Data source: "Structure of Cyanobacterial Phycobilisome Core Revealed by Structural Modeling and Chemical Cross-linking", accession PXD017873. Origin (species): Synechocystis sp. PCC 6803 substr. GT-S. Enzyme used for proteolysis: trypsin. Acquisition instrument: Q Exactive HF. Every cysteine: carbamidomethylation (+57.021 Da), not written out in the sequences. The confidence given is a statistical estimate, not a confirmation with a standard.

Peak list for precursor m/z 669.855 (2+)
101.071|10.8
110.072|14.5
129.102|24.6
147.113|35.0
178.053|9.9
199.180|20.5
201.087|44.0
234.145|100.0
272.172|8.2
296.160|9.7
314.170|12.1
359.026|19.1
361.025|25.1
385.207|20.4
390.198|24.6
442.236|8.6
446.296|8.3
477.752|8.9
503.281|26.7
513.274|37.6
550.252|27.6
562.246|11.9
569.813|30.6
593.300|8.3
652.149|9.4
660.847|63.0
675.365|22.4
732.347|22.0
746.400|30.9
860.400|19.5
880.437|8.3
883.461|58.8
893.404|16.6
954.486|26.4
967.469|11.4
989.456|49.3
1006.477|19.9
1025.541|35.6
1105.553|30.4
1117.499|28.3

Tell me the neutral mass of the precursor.
It is 1337.695 Da, since (m/z − 1.00728) × 2 gives that value.

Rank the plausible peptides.
#1 EAIAAHANDLVSK (99%)

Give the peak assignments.
- 110.072: immonium H
- 129.102: y1-H2O
- 147.113: y1
- 201.087: b2
- 234.145: y2
- 296.160: b3-H2O
- 314.170: b3
- 385.207: b4
- 442.236: y8^2
- 446.296: y4
- 477.752: y9^2
- 513.274: y10^2
- 569.813: y11^2
- 593.300: b6
- 660.847: parent-H2O^2
- 675.365: y6
- 746.400: y7
- 883.461: y8
- 893.404: b9
- 954.486: y9
- 989.456: b10-NH3
- 1006.477: b10
- 1025.541: y10
- 1105.553: b11

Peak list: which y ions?
y1, y2, y4, y6, y7, y8, y9, y10 and y11.

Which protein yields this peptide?
Dihydrolipoyl dehydrogenase (lpdA, P72740), residues 86 to 98.

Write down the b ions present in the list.
b2, b3, b4, b6, b9, b10 and b11.